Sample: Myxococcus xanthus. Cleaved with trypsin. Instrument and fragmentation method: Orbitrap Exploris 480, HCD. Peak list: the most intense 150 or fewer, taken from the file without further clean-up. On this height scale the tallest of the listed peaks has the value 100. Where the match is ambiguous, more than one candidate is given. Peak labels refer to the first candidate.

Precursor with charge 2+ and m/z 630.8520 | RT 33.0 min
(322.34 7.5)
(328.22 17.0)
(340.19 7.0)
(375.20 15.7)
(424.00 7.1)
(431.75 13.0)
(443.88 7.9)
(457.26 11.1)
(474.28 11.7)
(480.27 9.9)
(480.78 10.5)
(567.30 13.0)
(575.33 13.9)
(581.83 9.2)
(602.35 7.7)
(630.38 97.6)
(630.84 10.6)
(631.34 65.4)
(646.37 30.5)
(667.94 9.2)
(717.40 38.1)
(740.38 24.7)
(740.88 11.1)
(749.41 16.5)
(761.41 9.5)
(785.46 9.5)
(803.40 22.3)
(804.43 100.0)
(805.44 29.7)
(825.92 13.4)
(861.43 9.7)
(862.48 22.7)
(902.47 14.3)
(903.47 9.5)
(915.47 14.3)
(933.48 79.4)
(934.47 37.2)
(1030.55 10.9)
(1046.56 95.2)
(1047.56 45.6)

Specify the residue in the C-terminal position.
Arginine (R).

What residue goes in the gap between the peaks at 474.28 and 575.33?
Spacing 101.05 -> threonine (T), residue mass 101.05.

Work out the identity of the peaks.
804.43 is y7; 1046.56 is y9; 933.48 is y8; 1047.56 is y9 isotope; 717.40 is y6; 934.47 is y8 isotope; 646.37 is y5; 805.44 is y7 isotope; 328.22 is b3; 915.47 is y8-H2O; 575.33 is y4; 474.28 is y3; 457.26 is b4

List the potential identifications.
TLLESAATWLR (99%)

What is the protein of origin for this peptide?
N-acetyltransferase (HNV28_13125, A0A7Y4MQT0), residues 119 to 129.

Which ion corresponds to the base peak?
The peak at m/z 804.43 is assigned to y7, which represents the last 7 residues (SAATWLR), charge 1+.

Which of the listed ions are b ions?
b3 and b4.